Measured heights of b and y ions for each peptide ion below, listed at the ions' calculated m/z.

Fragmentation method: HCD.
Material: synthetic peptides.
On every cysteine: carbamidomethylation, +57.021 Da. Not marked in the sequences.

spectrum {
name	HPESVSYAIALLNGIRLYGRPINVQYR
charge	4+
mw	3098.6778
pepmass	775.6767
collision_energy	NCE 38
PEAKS
175.1190 850 y1
235.1190 999 b2
338.1823 89 y2
364.1616 75 b3
565.3093 75 y4
637.2940 75 b6
679.3522 104 y5
689.8831 75 y11(2+)
706.0761 104 y18(3+)
743.7708 119 y19(3+)
767.4498 253 y20(3+)
821.8043 134 y21(3+)
850.8149 373 y22(3+)
883.8378 134 y23(3+)
889.4890 656 y7
912.8484 358 y24(3+)
955.8627 224 y25(3+)
988.2136 239 y26(3+)
1028.0547 89 b19(2+)
1058.6106 194 y18(2+)
1115.1526 134 y19(2+)
1150.6711 149 y20(2+)
1232.2028 60 y21(2+)
1268.1952 119 b23(2+)
1275.7188 104 y22(2+)
}

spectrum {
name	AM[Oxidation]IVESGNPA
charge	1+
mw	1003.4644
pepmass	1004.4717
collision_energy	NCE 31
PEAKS
187.1077 470 y2
219.0798 719 b2
301.1506 70 y3
332.1638 999 b3
358.1721 50 y4
431.2323 330 b4
560.2748 220 b5
574.2467 70 y6
647.3069 90 b6
704.3284 80 b7
818.3713 110 b8
}

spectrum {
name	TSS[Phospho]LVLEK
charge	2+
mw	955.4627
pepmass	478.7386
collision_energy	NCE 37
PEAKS
147.1128 729 y1
189.0870 280 b2
244.6576 30 y4(2+)
276.1554 579 y2
356.0854 30 b3
389.2395 999 y3
488.3079 579 y4
601.3920 180 y5
768.3903 50 y6
}

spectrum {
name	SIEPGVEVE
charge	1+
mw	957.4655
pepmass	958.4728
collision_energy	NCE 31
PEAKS
148.0604 40 y1
201.1234 100 b2
247.1288 50 y2
330.1660 70 b3
376.1714 30 y3
475.2399 10 y4
484.2402 50 b5
583.3086 120 b6
629.3141 999 y6
712.3512 90 b7
758.3567 40 y7
811.4196 40 b8
}